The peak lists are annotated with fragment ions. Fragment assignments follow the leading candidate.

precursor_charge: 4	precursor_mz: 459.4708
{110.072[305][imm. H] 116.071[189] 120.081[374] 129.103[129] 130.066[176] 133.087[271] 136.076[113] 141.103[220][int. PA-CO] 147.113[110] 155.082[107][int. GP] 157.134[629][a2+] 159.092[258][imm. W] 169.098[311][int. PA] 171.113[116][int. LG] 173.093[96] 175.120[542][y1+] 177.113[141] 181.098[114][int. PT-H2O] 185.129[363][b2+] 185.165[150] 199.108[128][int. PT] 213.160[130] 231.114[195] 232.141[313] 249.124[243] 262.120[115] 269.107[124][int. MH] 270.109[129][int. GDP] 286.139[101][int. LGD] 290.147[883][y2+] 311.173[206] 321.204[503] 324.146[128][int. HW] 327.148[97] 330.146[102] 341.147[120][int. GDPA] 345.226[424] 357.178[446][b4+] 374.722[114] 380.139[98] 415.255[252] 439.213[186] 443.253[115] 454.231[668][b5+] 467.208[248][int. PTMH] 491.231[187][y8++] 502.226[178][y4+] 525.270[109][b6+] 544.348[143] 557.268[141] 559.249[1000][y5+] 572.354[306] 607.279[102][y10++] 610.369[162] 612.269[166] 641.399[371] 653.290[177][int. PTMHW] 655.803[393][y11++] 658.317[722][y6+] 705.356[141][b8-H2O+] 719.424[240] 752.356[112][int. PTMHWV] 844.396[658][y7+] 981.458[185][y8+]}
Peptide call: ALGDPAPTMHWVGPDDR, probability 0.99
Theoretical neutral mass: 1833.8468 Da; Backbone bonds with an ion: 12 of 16; Species: Homo sapiens; Stretches of unproven order: A1-L2, G3-D4, T8-M9, P14-D15

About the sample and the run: The sample was taken from Homo sapiens. The digest was prepared with trypsin. These are HCD spectra.